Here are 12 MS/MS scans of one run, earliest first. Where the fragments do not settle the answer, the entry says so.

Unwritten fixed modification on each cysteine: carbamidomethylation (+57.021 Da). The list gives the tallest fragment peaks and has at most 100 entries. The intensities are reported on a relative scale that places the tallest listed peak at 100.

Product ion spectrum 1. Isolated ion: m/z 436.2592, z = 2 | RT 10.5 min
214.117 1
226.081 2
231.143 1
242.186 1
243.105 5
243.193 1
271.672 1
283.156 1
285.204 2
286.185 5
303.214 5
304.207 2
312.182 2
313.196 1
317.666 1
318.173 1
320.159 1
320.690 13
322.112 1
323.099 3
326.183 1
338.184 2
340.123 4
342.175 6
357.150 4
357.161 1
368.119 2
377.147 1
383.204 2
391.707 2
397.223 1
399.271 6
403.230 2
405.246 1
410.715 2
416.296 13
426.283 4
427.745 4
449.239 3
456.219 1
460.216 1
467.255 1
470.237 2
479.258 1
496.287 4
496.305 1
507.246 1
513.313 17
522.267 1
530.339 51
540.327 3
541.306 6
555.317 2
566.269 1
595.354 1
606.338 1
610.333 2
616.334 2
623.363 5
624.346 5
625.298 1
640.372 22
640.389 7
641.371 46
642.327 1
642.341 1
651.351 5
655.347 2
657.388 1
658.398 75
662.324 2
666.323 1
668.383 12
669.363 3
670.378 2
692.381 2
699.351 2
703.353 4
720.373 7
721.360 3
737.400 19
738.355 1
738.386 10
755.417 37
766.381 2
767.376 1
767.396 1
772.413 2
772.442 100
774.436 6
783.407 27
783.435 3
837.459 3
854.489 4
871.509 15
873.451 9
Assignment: VNQNLKR
Confidence in the match: confident, 99%
Next best: none
Formula: C36H66N14O11
Error: +0.3 ppm
Measured neutral mass: 870.504 Da
Peak labels:
b2	214.12
internal-LK	242.19
y2-H2O	285.20
y2-NH3	286.19
y2	303.21
b3	342.18
internal-NQN	357.15
y3-NH3	399.27
y3	416.30
parent-NH3++	427.75
b4	456.22
internal-NQNL	470.24
y4-NH3	513.31
y4	530.34
y5-NH3	641.37
y5	658.40
y6-NH3	755.42
y6	772.44
parent	871.51

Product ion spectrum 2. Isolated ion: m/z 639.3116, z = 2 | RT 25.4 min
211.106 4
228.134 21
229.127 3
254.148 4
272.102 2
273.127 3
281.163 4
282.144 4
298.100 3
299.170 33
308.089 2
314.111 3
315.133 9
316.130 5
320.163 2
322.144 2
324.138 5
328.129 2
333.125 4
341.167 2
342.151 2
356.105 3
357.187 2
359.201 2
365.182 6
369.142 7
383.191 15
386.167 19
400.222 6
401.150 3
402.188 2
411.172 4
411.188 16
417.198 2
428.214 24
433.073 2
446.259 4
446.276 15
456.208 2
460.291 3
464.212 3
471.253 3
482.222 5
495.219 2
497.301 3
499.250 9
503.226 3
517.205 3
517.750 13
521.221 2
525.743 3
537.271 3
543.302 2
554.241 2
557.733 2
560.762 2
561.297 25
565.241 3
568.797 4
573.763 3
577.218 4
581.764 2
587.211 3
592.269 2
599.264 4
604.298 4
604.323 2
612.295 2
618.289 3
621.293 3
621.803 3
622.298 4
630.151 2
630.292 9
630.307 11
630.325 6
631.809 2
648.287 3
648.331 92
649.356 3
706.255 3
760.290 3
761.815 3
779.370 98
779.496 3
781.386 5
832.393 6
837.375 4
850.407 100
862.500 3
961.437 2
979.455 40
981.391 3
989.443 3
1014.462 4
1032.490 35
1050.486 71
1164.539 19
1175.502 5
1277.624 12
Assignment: INAEAMSDATVR
Confidence in the match: confident, 99%
Next best: none
Formula: C51H88N16O20S
Error: +0.4 ppm
Measured neutral mass: 1276.609 Da
Peak labels:
b2-NH3	211.11
b2	228.13
b3-H2O	281.16
b3-NH3	282.14
b3	299.17
internal-NAEA	386.17
b4-NH3	411.19
y8-NH3++	417.20
b4	428.21
y4	446.28
a5	471.25
b5-NH3	482.22
b5	499.25
y10++	525.74
y5	561.30
y11-H2O++	573.76
b6	630.29
parent-H2O++	630.31
y6-H2O	630.33
y6	648.33
y7	779.37
y8-H2O	832.39
y8	850.41
y9-H2O	961.44
y9	979.46
y10-H2O	1032.49
y10	1050.49
y11	1164.54

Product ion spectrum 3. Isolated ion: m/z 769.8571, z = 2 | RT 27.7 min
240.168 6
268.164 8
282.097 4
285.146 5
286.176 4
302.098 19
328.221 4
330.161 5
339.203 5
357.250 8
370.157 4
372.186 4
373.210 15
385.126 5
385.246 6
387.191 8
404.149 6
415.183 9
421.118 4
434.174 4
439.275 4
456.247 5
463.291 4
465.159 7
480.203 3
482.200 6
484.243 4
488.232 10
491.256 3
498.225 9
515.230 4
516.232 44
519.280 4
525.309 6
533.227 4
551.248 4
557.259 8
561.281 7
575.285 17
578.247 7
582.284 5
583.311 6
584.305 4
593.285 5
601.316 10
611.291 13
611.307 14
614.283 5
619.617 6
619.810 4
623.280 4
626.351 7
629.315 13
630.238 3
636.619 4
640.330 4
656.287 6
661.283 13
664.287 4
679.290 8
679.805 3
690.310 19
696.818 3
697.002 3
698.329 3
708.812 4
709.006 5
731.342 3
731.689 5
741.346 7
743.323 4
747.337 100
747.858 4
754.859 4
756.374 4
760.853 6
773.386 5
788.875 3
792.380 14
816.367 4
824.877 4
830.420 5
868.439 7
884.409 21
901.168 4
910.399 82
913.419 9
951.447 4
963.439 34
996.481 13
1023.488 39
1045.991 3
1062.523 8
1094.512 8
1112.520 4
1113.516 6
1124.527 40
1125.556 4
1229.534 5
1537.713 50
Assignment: GEDITLYGDGNQTR
Confidence in the match: confident, 99%
Next best: none
Formula: C63H99N19O26
Error: -0.8 ppm
Measured neutral mass: 1537.700 Da
Peak labels:
b3	302.10
internal-ITL	328.22
y3-NH3	387.19
b4	415.18
a5	488.23
b5-H2O	498.23
b5	516.23
y5	575.29
a6	601.32
b6-H2O	611.31
b6	629.32
y6	690.31
y13++	741.35
y7	747.34
parent-H2O++	760.85
b7	792.38
y8	910.40
y9	1023.49
y10	1124.53

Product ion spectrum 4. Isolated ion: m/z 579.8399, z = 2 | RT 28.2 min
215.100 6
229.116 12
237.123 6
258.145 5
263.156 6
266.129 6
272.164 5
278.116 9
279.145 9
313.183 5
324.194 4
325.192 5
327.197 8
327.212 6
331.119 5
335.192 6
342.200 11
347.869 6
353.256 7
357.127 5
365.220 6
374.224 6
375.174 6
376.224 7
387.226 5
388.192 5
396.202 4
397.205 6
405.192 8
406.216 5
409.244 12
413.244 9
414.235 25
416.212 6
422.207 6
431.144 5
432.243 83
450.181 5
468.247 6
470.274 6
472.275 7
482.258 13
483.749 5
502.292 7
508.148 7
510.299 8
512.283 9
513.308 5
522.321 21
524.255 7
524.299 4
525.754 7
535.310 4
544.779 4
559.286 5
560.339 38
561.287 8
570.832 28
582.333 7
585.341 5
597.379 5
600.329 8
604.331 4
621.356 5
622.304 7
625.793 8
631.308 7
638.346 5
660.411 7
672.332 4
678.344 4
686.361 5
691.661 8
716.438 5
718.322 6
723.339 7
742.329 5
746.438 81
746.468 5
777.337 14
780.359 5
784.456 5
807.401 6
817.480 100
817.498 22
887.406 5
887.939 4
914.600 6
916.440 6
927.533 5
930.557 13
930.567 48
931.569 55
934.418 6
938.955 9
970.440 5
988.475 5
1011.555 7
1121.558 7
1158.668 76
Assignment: DLLASVKPTSK
Confidence in the match: confident, 99%
Next best: none
Formula: C51H91N13O17
Error: -0.3 ppm
Measured neutral mass: 1157.665 Da
Peak labels:
b2	229.12
internal-ASV	258.15
y5-NH3++	272.16
b3-H2O	324.19
y3	335.19
b3	342.20
y8++	409.24
b4	413.24
y4-H2O	414.24
y4	432.24
b5-H2O	482.26
y10++	522.32
y5	560.34
parent-H2O++	570.83
y7	746.44
y8	817.48
y9	930.56
parent	1158.67

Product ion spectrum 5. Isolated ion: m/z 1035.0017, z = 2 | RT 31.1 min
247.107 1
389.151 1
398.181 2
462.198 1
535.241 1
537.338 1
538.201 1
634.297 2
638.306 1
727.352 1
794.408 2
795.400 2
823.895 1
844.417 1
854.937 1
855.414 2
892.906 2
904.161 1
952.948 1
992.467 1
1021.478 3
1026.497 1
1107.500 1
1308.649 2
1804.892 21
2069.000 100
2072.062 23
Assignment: TYPHYVTQEGVLGAEYNK
Confidence in the match: tentative, 60%
Next best: none
Measured neutral mass: 2067.989 Da
Peak labels:
b2-H2O	247.11
y4-H2O	535.24
b11++	638.31
y7	794.41
b17-H2O++	952.95
parent-NH3++	1026.50
y12	1308.65
y16	1804.89
parent	2069.00

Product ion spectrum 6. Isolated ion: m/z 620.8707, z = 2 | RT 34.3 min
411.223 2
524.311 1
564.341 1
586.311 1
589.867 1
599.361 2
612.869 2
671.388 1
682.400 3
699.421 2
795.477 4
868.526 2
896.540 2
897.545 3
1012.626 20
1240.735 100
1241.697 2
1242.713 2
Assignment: LDVTLGLRPTR
Confidence in the match: fairly confident, 90%
Next best: none
Formula: C54H97N17O16
Error: -2.5 ppm
Measured neutral mass: 1239.727 Da
Peak labels:
b4-H2O	411.22
b5-H2O	524.31
y10++	564.34
y6-NH3	682.40
y6	699.42
y7-NH3	795.48
b8	868.53
y8-NH3	896.54
y9	1012.63
parent	1240.74

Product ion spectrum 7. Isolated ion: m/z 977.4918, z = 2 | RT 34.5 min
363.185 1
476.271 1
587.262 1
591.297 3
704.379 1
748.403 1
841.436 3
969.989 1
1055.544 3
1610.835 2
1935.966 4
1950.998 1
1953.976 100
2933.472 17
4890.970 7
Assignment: LDDDKAQDIVHIDLTDK
Confidence in the match: fairly confident, 90%
Next best: none
Formula: C83H136N22O32
Error: -0.0 ppm
Measured neutral mass: 1952.969 Da
Peak labels:
y3	363.19
y4	476.27
b5	587.26
y5	591.30
y6	704.38
y13++	748.40
y7	841.44
y14	1610.84
parent	1953.98

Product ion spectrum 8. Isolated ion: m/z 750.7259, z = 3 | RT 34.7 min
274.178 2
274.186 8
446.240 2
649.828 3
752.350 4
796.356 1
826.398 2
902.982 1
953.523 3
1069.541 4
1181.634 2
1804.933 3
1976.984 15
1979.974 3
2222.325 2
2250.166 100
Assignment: LRAPAMVVDLDSRPAPDGDVR
Confidence in the match: fairly confident, 90%
Next best: none
Formula: C95H160N30O31S
Error: -1.2 ppm
Measured neutral mass: 2249.156 Da
Peak labels:
y2	274.19
y4	446.24
y8	826.40
b17++	902.98
b9	953.52
y10	1069.54
b11	1181.63
b17	1804.93
b19	1976.98
parent	2250.17

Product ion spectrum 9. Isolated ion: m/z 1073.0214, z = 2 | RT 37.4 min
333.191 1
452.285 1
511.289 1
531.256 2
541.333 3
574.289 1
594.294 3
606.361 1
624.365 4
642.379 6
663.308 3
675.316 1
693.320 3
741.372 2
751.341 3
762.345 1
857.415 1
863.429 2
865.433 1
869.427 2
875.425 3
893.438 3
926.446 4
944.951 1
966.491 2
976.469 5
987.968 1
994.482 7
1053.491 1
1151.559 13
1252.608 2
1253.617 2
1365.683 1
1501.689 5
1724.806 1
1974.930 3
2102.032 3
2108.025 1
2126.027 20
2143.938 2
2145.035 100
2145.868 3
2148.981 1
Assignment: GLSYGAGSSLTPQGQFGGFSAR
Confidence in the match: confident, 99%
Next best: none
Formula: C94H141N27O31
Error: -0.2 ppm
Measured neutral mass: 2144.028 Da
Peak labels:
y3	333.19
b6-H2O	531.26
y6	594.29
b8-H2O	675.32
b8	693.32
y7	741.37
b9-H2O	762.35
y8	869.43
b10-H2O	875.43
b10	893.44
y9	926.45
a11	966.49
b11-H2O	976.47
y20++	987.97
b11	994.48
y11	1151.56
y12	1252.61
y12 isotope	1253.62
y13	1365.68
y20	1974.93
parent	2145.04
Another precursor seems to contribute: LIATAATPPVVDDTDPEFDR/2 at m/z 1072.03, with b6 541.33, b7 642.38, y5 663.31, y13 1501.69

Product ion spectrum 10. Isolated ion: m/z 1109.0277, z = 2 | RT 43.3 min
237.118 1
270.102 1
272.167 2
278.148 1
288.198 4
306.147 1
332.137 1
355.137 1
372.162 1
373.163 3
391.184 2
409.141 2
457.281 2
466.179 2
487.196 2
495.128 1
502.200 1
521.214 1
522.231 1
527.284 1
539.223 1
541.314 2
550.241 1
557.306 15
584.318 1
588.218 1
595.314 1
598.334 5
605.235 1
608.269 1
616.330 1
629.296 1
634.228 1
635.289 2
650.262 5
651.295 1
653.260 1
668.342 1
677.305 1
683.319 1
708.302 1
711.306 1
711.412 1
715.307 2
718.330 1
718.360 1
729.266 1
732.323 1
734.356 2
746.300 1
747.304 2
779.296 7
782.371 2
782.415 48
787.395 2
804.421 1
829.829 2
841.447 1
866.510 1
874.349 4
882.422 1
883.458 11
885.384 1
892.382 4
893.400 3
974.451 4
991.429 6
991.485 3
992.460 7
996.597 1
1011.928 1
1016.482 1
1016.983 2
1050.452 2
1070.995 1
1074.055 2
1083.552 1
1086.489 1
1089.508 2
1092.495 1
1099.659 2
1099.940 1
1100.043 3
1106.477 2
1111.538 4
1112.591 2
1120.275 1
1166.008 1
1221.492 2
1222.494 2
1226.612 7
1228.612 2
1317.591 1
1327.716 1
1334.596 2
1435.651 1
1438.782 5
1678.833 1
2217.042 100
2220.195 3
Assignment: GQWDYELVDDLTPQPGDIR
Confidence in the match: confident, 99%
Next best: none
Formula: C98H145N25O34
Error: +1.0 ppm
Measured neutral mass: 2216.041 Da
Peak labels:
y2	288.20
b3-NH3	355.14
b3	372.16
b4	487.20
y5	557.31
b5	650.26
y6-NH3	668.34
b6	779.30
y7	782.42
y8	883.46
b7	892.38
y17++	1016.48
y17++ isotope	1016.98
parent-H2O++	1100.04
b9	1106.48
b10	1221.49
b10 isotope	1222.49
y11	1226.61
b11	1334.60
b12	1435.65
y13	1438.78
parent	2217.04

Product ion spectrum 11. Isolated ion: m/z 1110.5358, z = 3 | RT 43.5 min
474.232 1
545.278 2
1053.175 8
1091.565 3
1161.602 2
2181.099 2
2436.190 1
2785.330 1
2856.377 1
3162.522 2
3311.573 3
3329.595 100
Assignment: TAPGFADAYQQFAQGGWTSLAAPAEHGGQGLPK
Confidence in the match: tentative, 60%
Next best: none
Measured neutral mass: 3328.586 Da
Peak labels:
b5	474.23
b6	545.28
y31+++	1053.18
y12	1161.60
y24	2436.19
y27	2785.33
y28	2856.38
parent	3329.60

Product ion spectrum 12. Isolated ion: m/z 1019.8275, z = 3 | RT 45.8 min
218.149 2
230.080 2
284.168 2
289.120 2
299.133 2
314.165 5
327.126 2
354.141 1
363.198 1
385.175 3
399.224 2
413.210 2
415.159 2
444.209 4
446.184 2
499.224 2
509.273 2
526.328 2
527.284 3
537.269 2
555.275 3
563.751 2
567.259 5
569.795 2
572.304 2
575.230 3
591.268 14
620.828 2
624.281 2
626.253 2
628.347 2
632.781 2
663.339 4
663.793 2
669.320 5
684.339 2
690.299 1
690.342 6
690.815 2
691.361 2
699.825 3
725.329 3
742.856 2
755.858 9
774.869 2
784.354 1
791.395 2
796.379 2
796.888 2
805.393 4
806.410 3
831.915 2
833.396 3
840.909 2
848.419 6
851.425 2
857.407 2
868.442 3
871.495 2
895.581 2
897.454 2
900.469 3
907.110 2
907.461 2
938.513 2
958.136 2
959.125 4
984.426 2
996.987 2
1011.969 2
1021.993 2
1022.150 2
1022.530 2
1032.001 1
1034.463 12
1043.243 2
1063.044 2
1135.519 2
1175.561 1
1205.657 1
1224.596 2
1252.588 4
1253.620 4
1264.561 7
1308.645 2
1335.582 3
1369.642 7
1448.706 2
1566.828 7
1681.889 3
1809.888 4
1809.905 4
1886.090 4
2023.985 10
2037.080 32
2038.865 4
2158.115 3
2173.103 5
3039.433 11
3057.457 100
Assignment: ADTGPIGGDLSHEFIVLAETGESAVFCHK
Confidence in the match: confident, 99%
Next best: none
Formula: C134H205N35O45S
Error: +1.9 ppm
Measured neutral mass: 3056.461 Da
Peak labels:
y2	284.17
b4-H2O	327.13
internal-SHE	354.14
y3	444.21
a6	527.28
b6-H2O	537.27
b6	555.28
y4	591.27
y11-NH3++	624.28
y11++	632.78
b8	669.32
y5	690.34
b15++	755.86
b9	784.35
b16-H2O++	796.38
b16++	805.39
y7	848.42
b18++	897.45
b21-H2O++	1032.00
y9	1034.46
y10	1135.52
b24-H2O++	1175.56
y11	1264.56
y24++	1308.65
y12	1335.58
y13	1448.71
b20	2023.99
parent	3057.46

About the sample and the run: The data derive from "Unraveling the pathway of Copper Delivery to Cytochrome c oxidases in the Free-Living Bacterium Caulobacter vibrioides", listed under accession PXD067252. Organism of origin: Caulobacter vibrioides NA1000. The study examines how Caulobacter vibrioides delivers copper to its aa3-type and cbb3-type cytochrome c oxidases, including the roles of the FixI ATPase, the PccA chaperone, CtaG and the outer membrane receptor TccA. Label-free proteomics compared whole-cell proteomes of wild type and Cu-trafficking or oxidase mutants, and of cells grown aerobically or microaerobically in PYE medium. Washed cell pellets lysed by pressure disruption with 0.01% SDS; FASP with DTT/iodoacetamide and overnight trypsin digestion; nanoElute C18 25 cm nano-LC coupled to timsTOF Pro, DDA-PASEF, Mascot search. Experimental condition: strain: NA1000; material: whole cells. Proteins were subjected to digestion with trypsin. Data were collected on timsTOF Pro.